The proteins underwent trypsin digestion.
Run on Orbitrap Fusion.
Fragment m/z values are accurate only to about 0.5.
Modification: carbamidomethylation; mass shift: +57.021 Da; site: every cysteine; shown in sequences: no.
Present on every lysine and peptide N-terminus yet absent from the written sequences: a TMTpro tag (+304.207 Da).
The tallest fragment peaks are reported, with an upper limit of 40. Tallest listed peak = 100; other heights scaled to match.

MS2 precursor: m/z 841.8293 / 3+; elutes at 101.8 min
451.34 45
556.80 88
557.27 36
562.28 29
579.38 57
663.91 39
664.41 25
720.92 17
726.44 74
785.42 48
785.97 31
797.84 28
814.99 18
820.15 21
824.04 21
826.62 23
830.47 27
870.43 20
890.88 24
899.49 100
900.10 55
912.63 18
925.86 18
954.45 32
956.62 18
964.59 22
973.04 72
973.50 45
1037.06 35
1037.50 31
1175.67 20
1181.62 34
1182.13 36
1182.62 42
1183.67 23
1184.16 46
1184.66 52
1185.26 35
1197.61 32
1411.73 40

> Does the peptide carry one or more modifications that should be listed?
No modification to report.

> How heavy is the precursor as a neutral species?
It comes to 2522.466 Da, via (m/z − 1.00728) × 3.

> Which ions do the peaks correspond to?
451.34 y_1+ +K
579.38 y_2+ +Q
726.44 y_3+ +F
954.45 y_5+ +DL
1197.61 y_7+ +NE
1411.73 y_9+ +TL
556.80 b_4++
663.91 b_6++ +TL
720.92 b_7++ +N
785.42 b_8++ +E
899.49 b_10++ +DL
973.04 b_11++ +F
1037.06 b_12++ +Q
562.28 y_2-NH3+
890.88 b_10-H2O++ or b_10-NH3++

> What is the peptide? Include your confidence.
{"KLFDTLNEDLFQK": "99%"}